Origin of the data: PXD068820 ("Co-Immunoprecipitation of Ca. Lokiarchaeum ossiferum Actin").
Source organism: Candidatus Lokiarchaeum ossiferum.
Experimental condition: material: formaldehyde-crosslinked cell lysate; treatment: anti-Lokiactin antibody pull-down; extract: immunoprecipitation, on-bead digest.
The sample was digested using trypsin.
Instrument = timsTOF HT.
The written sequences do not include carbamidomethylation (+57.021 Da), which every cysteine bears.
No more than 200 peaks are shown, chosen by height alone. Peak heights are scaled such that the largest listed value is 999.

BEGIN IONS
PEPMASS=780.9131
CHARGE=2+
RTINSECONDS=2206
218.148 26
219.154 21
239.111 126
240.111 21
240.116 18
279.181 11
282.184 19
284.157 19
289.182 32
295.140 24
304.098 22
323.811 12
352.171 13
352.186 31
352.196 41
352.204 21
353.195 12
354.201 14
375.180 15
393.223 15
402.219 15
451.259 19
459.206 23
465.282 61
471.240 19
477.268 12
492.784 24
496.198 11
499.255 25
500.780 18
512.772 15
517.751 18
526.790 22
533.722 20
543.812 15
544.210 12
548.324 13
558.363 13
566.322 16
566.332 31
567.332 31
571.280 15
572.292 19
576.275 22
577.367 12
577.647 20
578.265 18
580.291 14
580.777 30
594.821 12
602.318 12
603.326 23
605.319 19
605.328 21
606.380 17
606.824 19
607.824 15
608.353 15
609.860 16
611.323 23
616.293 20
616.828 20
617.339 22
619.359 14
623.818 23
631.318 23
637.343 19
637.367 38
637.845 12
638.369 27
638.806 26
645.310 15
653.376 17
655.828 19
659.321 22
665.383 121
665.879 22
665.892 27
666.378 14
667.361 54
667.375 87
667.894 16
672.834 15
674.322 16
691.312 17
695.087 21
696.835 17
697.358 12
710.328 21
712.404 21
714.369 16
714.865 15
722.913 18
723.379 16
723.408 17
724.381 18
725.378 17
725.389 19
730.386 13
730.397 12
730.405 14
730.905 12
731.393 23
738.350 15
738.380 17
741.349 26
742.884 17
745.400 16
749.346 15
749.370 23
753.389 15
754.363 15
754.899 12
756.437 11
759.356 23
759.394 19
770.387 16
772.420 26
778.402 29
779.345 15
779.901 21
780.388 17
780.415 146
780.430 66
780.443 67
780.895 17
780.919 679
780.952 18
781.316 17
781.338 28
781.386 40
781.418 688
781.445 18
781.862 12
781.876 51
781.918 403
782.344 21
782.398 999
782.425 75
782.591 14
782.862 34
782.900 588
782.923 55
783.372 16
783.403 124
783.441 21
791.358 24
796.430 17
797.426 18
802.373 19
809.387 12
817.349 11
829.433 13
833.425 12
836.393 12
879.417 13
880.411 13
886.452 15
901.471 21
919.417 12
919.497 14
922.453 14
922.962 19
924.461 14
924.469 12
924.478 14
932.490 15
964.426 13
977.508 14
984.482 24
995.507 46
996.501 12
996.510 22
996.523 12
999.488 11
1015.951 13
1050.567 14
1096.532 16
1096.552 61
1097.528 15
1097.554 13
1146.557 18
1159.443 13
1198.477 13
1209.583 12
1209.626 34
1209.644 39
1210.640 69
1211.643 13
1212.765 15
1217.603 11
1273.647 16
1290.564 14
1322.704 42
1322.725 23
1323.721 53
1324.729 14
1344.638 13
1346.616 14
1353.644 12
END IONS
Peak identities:
ion	m/z
y2	218.148
y3	289.182
y8	924.469
y9	995.507
y10	1096.552
y11	1209.644
y11 2+	605.319
y12	1322.725
y13 2+	730.397
b2	239.111
b3	352.196
b4	465.282
b5	566.332
b6	637.367
b10 2+	580.291
y7-NH3	778.402
y9-H2O	977.508
b5-H2O	548.324
b6-H2O	619.359
b10-H2O 2+	571.280
precursor 2+	780.919
b2 13C	240.111
b2 13C	240.116
b6 13C	638.369
y9 13C	996.510
y10 13C	1097.554
Best match: THLLTAEETYIAAK (99%)
PTMs: none
Calculated monoisotopic mass: 1559.8195 Da
Matched intensity: 18%
Bonds covered: 9 of 13
Protein: Uncharacterized protein (NEF87_001561, A0ABY6HPB8)
Position in protein: 65-78
Protein's organism: Candidatus Lokiarchaeum
Residues whose order the peaks leave open: E7-Y10, A13-K14